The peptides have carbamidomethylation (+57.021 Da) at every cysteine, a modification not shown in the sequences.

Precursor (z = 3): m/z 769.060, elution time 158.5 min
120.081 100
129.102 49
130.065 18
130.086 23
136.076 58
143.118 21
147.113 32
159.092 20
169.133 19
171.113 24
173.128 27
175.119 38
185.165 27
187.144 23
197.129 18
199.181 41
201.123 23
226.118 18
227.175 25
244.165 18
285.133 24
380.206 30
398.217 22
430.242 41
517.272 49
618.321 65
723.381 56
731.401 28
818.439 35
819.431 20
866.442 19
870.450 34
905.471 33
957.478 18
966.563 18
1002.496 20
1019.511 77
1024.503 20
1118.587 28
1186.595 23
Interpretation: HFLPLDFSTQVNSSLTSPTGR isolated at M+1
How sure: 90%
Modifications: none
Molecular formula: C102H158N28O33
Protein: Retinoic acid receptor RXR-alpha (RXRA, P19793)
Protein positions: 5-25
Protein's organism: Homo sapiens
Precursor neutral mass: 2304.158 Da (M+1 peak)
Matched peaks: 175.119 (y1); 430.242 (y4); 517.272 (y5); 618.321 (y6); 731.401 (y7); 818.439 (y8); 905.471 (y9); 1019.511 (y10); 1118.587 (y11); 285.133 (b2); 398.217 (b3); 723.381 (b6); 870.450 (b7); 957.478 (b8); 1186.595 (b10); 1002.496 (y10-NH3); 380.206 (b3-H2O); 173.128 (int. SL-CO); 201.123 (int. SL); 120.081 (Imm-F)

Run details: Source organism: Homo sapiens. Experimental condition: run type: fraction series; strain: HEK293; material: cells; dose: 250 µg peptide; fraction: 05. Enzyme used for proteolysis: trypsin. MS2 fragmentation method: HCD.